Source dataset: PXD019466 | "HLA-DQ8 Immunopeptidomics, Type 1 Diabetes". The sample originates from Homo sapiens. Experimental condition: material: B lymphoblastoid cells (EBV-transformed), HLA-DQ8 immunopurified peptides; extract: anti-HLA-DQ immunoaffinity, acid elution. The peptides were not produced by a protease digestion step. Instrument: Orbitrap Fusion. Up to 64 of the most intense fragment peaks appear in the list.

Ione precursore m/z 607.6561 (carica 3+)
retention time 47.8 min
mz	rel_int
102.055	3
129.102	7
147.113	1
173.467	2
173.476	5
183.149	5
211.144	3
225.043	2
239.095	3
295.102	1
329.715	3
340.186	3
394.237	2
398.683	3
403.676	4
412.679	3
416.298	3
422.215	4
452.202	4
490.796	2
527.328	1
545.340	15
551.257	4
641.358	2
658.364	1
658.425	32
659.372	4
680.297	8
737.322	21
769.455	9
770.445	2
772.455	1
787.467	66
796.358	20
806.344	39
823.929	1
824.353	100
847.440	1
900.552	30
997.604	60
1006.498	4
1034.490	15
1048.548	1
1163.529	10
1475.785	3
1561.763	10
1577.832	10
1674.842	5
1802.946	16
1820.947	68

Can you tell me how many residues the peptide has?
Length: 16 residues.

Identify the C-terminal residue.
Lysine, K.

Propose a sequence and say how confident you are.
{"[Gln->pyro-Glu]-QPGREEGSPLELERLK": "99%"}

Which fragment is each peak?
b8 824.353; parent 1820.947; y6 787.467; y8 997.604; b8-H2O 806.344; y5 658.425; y7 900.552; b7 737.322; a8 796.358; y4 545.340; b10 1034.490; b14 1561.763; b11 1163.529; y6-H2O 769.455; b6 680.297; y1-H2O 129.102; b15 1674.842; int(PL-CO) 183.149; a10 1006.498; b8-H2O(2+) 403.676; b4 422.215; b9-H2O(2+) 452.202; b5 551.257; int(PLE) 340.186; b8(2+) 412.679; int(PL) 211.144; immonium E 102.055; y5(2+) 329.715; y3 416.298; y6-NH3 770.445; y6(2+) 394.237; y8-NH3(2+) 490.796; y4-H2O 527.328; y1 147.113

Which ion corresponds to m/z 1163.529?
The peak at m/z 1163.529 comes from b11, that is, the first 11 residues (QPGREEGSPLE), charge 1+.

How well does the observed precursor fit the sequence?
With a calculated m/z of 607.6549, the error comes to +2.0 ppm.

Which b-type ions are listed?
b4, b5, b6, b7, b8, b10, b11, b14 and b15.

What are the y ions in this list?
y1, y3, y4, y5, y6, y7 and y8.